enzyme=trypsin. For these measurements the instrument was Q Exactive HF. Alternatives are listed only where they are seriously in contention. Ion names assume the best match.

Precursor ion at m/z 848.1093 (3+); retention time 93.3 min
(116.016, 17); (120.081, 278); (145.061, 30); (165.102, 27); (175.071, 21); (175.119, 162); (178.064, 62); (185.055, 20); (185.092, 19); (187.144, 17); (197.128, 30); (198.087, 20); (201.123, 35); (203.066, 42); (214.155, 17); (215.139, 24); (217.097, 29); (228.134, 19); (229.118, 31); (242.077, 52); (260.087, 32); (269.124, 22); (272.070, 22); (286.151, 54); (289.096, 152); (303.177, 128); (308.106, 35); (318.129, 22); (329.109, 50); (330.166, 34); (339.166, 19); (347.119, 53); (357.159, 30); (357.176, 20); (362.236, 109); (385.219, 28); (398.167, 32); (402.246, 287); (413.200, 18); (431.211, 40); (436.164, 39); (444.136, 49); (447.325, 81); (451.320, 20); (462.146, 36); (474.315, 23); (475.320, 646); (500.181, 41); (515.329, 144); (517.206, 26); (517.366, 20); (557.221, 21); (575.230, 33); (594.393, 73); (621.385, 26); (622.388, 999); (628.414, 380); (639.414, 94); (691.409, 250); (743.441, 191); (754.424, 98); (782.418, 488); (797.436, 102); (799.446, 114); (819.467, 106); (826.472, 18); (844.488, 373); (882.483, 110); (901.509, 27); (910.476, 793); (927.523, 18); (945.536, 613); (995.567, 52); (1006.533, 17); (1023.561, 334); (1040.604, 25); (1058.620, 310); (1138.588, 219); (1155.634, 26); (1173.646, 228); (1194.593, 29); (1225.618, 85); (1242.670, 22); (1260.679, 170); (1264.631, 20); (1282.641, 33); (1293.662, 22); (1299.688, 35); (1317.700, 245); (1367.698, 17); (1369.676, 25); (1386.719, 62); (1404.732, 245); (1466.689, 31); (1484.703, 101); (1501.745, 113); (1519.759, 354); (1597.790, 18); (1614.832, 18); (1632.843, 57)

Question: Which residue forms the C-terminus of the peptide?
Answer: Arginine, i.e. R.

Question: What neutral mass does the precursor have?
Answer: By the relation M = (m/z − 1.00728) × 3, M is 2541.306 Da.

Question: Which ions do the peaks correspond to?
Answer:
b3: 622.39
b5: 910.48
b2: 475.32
y8: 945.54
b4: 782.42
y5: 628.41
y7: 844.49
y14: 1519.76
b6: 1023.56
y9: 1058.62
y3: 402.25
F immonium: 120.08
y12: 1317.70
y13: 1404.73
y10: 1173.65
b7: 1138.59
y6: 743.44
y11: 1260.68
y1: 175.12
internal C[Carbamidomethyl]Q: 289.10
y4: 515.33
y2: 303.18
y14-H2O: 1501.75
a5: 882.48
b1: 362.24
b11: 1484.70
a4: 754.42
b8: 1225.62
a2: 447.33
a3: 594.39
y13-H2O: 1386.72
y15: 1632.84
y2-NH3: 286.15
internal DSGS: 347.12
internal DSG-H2O: 242.08
a6: 995.57
internal DS: 203.07
internal DLTT: 431.21
internal FC[Carbamidomethyl]Q: 436.16
internal ID-CO: 201.12
y12-H2O: 1299.69
internal FC[Carbamidomethyl]: 308.11
internal DLT: 330.17
b9: 1282.64
internal DSG: 260.09
b11-H2O: 1466.69
internal ID: 229.12
internal SG: 145.06
internal LT-H2O: 197.13
y3-NH3: 385.22
internal C[Carbamidomethyl]QID: 517.21
y10-H2O: 1155.63
y9-H2O: 1040.60
b10: 1369.68
internal LT: 215.14
internal TTD: 318.13
y11-H2O: 1242.67
internal DS-CO: 175.07
internal DS-H2O: 185.06
b9-H2O: 1264.63
internal QID: 357.18
internal VQ: 228.13
y8-H2O: 927.52
b12: 1597.79
y15-H2O: 1614.83
y7-H2O: 826.47
b6-NH3: 1006.53
internal LT-CO: 187.14

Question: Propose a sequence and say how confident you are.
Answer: [TMTpro]-GIFC[Carbamidomethyl]QIDSGSDLTTDLIVQR (prob. 99%)

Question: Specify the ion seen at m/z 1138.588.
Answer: The signal at m/z 1138.588 is annotated b7: the first 7 residues (GIFCQID), charge 1+.